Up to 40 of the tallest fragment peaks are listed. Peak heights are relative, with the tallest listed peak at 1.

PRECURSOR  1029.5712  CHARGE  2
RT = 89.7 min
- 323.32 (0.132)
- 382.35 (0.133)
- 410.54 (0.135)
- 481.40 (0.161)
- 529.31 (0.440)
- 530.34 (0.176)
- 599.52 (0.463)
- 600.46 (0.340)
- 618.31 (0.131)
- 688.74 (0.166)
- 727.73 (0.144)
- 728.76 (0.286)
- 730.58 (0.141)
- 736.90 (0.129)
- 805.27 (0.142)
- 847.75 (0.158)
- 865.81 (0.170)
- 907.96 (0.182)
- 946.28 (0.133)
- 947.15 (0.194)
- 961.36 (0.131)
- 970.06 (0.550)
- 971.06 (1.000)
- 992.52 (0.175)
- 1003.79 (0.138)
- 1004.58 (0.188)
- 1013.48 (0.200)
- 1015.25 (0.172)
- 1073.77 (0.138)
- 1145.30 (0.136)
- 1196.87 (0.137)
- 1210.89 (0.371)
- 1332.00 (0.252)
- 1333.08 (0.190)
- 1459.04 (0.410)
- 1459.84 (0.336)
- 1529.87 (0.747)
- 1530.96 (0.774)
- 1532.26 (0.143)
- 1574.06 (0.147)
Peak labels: y5 = 529.31 | y13 = 1332.00 | b6 = 599.52 | b7 = 727.73 | b12 = 1210.89 | b14 = 1459.04 | b15 = 1529.87 | b19++ = 970.06 | y14++ or y7-NH3 = 730.58 | y5 13C = 530.34 | y13 13C = 1333.08 | b15 13C = 1530.96
Peptide: VETGVLKPGMVVTFAPVNVT (0.90)
Mods: none
Chemical formula: C94H156N22O27S
Theoretical neutral mass: 2057.1231 Da
Intensity explained: 45%
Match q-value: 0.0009
Peptide ends: one end was not made by the enzyme
Stretches of unproven order: V1-L6, P8-V12, T13-F14, P16-V19

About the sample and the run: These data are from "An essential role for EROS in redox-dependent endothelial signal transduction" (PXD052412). Taxon: Homo sapiens. Recorded for this sample: strain: HUVEC; material: cells. Proteins were digested with trypsin. The fragmentation method was CID, and the measurements were made on LTQ Orbitrap Elite. MS2 resolution: low (0.5 m/z tolerance).